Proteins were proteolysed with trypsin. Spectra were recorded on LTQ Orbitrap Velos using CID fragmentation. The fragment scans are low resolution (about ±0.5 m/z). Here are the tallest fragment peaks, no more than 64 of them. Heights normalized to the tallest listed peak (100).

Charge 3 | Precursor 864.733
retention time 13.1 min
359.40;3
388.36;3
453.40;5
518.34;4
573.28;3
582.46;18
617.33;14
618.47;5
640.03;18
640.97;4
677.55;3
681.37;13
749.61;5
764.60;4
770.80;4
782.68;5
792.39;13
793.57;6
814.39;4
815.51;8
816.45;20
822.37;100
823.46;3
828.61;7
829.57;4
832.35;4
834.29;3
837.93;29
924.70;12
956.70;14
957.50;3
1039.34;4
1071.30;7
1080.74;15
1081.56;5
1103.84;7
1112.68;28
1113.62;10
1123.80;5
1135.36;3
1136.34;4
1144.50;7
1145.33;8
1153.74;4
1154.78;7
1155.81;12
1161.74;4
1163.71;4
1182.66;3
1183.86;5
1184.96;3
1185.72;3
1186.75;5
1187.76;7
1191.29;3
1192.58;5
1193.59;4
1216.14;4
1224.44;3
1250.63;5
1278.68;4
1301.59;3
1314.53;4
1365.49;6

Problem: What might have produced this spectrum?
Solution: [iTRAQ8plex]-M[Oxidation]NDFHM[Oxidation]SDDEEK[iTRAQ8plex]NSPR
Probability: 99%

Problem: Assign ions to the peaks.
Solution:
y3 359.40
y7(2+) 582.46
y8(2+) 640.03
b3 681.37
b4 828.61
b4 13C 829.57
y13(2+) 956.70
y15(2+) 1071.30
b6 1112.68
b6 13C 1113.62
y7 1163.71
b7-NH3 1182.66
y8 1278.68